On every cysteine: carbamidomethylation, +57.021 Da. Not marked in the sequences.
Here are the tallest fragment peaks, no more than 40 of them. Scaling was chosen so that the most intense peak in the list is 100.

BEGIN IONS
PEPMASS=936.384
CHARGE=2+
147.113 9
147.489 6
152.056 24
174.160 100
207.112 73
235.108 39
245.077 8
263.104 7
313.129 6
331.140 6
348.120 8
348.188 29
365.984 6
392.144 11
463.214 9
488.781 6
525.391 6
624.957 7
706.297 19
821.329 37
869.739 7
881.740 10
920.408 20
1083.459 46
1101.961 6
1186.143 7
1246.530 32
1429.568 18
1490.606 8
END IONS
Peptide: SFFDEYYVDNEDGSGK (prob. 99%)
Modifications: none
Backbone bonds with an ion: 10 of 15
Protein: DNA replication licensing factor MCM7 (mcm-7, O16297)
Protein positions: 19-34
Protein's organism: Caenorhabditis elegans
Observed mass: 1870.753 Da
Residues the ladder does not order: S1-F2, D4-E5, N10-E11, G13-G15
Annotated peaks: 147.113 y1 | 207.112 a2 | 235.108 b2 | 245.077 int. DE | 263.104 int. FD | 348.188 y4 | 392.144 int. FDE | 463.214 y5 | 706.297 y7 | 821.329 y8 | 920.408 y9 | 1083.459 y10 | 1246.530 y11 | 1490.606 y13

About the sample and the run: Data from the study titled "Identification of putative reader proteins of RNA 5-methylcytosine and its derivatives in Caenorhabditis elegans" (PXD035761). The sample was sourced from Caenorhabditis elegans. Peptides were generated by digestion with trypsin. MS instrument: Q Exactive. The peak lists were processed by MaxQuant, which moves fragments of known charge to their 1+ m/z.